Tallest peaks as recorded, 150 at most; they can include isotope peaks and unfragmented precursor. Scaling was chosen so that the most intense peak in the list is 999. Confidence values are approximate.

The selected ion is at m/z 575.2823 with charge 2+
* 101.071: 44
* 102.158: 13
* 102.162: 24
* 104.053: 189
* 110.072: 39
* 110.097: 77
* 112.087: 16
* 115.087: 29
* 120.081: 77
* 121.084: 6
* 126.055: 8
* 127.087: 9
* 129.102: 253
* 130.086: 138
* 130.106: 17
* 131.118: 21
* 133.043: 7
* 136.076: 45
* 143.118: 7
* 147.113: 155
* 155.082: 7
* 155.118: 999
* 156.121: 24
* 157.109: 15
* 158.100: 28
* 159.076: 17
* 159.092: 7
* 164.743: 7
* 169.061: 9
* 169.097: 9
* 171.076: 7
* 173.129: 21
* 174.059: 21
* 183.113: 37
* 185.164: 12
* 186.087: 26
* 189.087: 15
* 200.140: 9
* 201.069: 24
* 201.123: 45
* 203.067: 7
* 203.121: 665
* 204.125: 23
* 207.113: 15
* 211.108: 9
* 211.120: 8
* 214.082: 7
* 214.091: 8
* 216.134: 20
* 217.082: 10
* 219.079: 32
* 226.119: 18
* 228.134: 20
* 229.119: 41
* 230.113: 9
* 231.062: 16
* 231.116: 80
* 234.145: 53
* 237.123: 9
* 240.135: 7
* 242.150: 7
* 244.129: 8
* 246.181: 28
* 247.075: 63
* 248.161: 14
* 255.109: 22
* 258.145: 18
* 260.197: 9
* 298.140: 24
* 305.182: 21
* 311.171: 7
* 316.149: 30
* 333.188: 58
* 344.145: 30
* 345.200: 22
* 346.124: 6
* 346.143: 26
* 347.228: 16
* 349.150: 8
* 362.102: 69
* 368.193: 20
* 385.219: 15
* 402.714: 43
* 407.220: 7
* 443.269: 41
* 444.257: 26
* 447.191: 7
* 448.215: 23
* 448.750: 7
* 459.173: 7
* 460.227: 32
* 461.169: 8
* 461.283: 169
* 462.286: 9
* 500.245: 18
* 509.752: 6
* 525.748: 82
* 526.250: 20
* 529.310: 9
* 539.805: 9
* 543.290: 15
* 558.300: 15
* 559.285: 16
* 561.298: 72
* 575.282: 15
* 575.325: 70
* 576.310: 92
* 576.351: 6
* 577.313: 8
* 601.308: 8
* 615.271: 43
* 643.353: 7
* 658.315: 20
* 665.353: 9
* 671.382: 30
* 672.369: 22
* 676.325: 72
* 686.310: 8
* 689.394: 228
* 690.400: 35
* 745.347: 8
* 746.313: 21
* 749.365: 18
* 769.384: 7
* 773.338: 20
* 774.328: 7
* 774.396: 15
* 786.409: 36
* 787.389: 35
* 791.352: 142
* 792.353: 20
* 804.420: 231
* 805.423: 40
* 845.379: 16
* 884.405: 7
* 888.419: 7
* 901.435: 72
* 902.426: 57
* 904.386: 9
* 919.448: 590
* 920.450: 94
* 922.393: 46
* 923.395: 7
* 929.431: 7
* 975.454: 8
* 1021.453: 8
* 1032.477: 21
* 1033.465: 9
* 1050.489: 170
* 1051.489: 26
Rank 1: VMDDLDRASK (firm)
Chemical formula: C46H80N14O18S; Precursor error: +0.4 ppm; Share of listed intensity explained: 59%; Bond coverage: 8 of 9; Species: Mus musculus; Observed mass: 1148.550 Da; Order not shown by the fragments: L5-D6
Interpreted peaks: 203.121 a(2) | 919.448 y(8) | 129.102 y(1)-18 | 804.420 y(7) | 689.394 y(6) | 104.053 imm M | 1050.489 y(9) | 461.283 y(4) | 147.113 y(1) | 130.086 y(1)-17 | 920.450 y(8)+i | 525.748 y(9)^2 | 231.116 b(2) | 901.435 y(8)-18 | 362.102 int(MDD) | 247.075 int(MD) | 902.426 y(8)-17 | 234.145 y(2) | 201.123 int(DL-28) | 402.714 y(7)^2 | 229.119 int(DL) | 443.269 y(4)-18 | 805.423 y(7)+i | 786.409 y(7)-18 | 787.389 y(7)-17 | 690.400 y(6)+i | 460.227 y(8)^2 | 219.079 int(MD-28) | 671.382 y(6)-18 | 344.145 int(DDL) | 346.143 b(3) | 444.257 y(4)-17 | 1051.489 y(9)+i | 204.125 a(2)+i | 345.200 y(6)^2 | 672.369 y(6)-17 | 305.182 y(3) | 1032.477 y(9)-18 | 216.134 y(2)-18 | 526.250 y(9)^2+i | 500.245 int(DLDR) | 130.106 y(1)-18+i | 159.076 int(AS) | 845.379 b(7) | 112.087 imm R-17 | 559.285 y(5)-17 | 231.062 int(DD) | 558.300 y(5)-18 | 575.282 precursor^2 | 385.219 int(LDR) | 462.286 y(4)+i | 1033.465 y(9)-17 | 461.169 b(4) | 459.173 int(DDLD) | 203.067 int(DD-28)

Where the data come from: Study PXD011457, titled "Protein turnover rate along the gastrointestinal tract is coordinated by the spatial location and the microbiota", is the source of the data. Taxon: Mus musculus. Epithelial cells were lysed in boiling SDS buffer, digested with LysC by FASP and fractionated by SAX into pH fractions. Mucus samples were prepared by FASP with guanidinium chloride. Analysis was by nanoLC-MS/MS on a Q Exactive. Conditions of this sample: fraction: SAX fraction pH 11. Fragmentation used: HCD.